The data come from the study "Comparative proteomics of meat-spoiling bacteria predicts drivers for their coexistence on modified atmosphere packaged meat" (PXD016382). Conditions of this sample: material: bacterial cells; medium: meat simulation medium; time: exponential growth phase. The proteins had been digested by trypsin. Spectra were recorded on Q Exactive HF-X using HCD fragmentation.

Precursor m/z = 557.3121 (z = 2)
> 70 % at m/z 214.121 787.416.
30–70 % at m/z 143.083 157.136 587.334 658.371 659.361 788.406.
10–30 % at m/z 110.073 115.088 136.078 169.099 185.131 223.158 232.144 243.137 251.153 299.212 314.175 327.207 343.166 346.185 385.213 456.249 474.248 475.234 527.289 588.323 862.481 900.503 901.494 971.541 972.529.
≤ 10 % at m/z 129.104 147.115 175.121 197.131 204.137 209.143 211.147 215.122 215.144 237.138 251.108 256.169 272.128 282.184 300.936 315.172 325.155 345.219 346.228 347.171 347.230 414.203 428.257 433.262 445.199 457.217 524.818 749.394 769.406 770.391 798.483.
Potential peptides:
- AAAIEAIQNGR: almost certain
Chemical formula: C46H80N16O16
Monoisotopic mass: 1112.5938 Da
Mass error: +14.2 ppm
Bonds covered: 9 of 10
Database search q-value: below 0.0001
Precursor neutral mass: 1112.610 Da
Order taken from the database: none
Explained peaks: a(2) at 115.088; b(2) at 143.083; internal AI-CO at 157.136; y(1) at 175.121; internal AI at 185.131; b(3) at 214.121; internal IE-CO at 215.144; y(2) at 232.144; internal IE at 243.137; internal AAI at 256.169; a(4) at 299.212; internal AIE at 314.175; b(4) at 327.207; y(3) at 346.185; internal AAIE at 385.213; a(5) at 428.257; b(5) at 456.249; y(4)-NH3 at 457.217; y(4) at 474.248; b(6) at 527.289; y(5) at 587.334; y(6) at 658.371; y(7)-H2O at 769.406; y(7)-NH3 at 770.391; y(7) at 787.416; y(8) at 900.503; y(9) at 971.541